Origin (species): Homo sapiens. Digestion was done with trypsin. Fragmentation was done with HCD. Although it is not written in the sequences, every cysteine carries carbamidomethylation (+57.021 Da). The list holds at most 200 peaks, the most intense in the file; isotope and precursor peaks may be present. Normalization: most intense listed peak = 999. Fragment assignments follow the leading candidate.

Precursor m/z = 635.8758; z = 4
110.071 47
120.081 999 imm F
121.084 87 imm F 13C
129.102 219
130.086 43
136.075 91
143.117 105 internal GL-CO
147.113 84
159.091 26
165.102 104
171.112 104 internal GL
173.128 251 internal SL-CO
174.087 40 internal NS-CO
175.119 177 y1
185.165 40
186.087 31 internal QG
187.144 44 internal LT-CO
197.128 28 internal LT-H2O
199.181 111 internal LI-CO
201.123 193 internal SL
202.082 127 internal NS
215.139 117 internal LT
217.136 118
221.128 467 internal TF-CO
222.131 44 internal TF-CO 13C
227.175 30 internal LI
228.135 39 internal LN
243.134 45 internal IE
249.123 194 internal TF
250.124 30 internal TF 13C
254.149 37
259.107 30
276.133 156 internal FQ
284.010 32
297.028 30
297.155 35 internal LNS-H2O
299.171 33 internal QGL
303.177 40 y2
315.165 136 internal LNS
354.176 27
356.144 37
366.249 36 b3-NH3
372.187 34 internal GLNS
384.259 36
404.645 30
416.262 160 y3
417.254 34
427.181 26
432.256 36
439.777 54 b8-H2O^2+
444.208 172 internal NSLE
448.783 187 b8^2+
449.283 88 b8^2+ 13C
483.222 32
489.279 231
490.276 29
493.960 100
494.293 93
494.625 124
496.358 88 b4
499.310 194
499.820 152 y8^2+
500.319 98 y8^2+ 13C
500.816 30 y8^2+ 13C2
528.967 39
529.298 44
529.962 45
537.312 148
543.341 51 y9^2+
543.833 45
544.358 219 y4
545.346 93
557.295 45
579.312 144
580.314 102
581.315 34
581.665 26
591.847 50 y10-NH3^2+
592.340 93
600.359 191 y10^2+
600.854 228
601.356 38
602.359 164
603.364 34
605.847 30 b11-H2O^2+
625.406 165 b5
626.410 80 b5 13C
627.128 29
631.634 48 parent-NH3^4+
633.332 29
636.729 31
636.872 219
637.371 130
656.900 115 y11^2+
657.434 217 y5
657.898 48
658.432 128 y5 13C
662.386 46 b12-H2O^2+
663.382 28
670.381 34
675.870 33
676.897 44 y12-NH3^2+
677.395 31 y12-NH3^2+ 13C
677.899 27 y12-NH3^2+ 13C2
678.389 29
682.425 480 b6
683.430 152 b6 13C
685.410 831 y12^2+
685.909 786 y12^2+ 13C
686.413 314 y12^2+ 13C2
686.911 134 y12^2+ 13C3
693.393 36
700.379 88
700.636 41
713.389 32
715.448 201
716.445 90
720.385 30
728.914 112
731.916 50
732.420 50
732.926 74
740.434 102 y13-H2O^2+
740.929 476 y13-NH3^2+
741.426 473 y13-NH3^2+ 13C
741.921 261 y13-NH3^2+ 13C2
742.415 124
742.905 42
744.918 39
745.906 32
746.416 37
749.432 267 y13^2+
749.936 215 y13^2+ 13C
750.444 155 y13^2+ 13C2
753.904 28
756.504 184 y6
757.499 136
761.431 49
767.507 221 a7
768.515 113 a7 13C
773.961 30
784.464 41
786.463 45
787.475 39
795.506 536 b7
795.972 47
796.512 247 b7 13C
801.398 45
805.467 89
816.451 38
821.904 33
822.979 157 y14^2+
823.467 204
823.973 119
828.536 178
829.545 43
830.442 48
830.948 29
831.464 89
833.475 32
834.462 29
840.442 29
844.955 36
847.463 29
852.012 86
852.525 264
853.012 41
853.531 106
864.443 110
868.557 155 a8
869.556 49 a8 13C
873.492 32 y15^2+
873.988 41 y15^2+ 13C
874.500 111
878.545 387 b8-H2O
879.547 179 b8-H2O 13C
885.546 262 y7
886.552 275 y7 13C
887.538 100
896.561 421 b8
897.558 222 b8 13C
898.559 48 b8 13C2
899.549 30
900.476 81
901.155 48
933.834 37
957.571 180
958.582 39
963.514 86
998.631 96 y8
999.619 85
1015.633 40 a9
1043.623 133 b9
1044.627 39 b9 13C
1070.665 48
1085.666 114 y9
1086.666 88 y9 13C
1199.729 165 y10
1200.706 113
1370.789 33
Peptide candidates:
#1 IRLIEGLTFQGLNSLEVLKLQR, probability 99%
Modifications: none | Chemical formula: C115H198N32O32 | Theoretical neutral mass: 2539.4850 Da | Error: -4.3 ppm | Source protein: Leucine-rich repeats and immunoglobulin-like domains protein 1 (LRIG1, Q96JA1) | Protein positions: 223-244 | Organism: Homo sapiens | Observed mass: 2539.474 Da | Order not fixed by the main ion series: I1-I4